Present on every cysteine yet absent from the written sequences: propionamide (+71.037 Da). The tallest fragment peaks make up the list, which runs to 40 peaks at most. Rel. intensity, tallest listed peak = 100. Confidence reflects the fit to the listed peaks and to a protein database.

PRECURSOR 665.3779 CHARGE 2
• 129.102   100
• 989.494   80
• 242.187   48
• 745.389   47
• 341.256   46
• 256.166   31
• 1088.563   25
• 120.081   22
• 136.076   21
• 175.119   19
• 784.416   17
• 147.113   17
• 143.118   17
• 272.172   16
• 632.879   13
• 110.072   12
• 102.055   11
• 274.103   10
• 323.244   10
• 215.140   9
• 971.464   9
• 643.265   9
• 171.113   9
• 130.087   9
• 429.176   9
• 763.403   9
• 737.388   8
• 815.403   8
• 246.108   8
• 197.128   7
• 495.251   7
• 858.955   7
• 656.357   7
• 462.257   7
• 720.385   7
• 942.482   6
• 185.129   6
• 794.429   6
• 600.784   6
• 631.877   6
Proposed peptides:
- LKVPEW[Oxidation]VDTVK (prob. 70%)
- something else (prob. 30%)
Peak assignments:
mz,ion
102.06,immonium E
129.10,y1-H2O
130.09,y1-NH3
147.11,y1
197.13,internal VP
242.19,b2
323.24,b3-H2O
341.26,b3
429.18,internal PEW[Oxidation]
462.26,y4
495.25,y8++
745.39,y6-H2O
763.40,y6
989.49,y8
1088.56,y9

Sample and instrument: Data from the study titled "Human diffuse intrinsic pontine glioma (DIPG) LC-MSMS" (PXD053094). Sample organism: Homo sapiens. Sample details: material: anti-Flag immunoprecipitate from whole-cell lysate; extract: Flag affinity pull-down, SDS-PAGE gel bands. Proteins were proteolysed with trypsin. Acquisition: HCD on Q Exactive HF.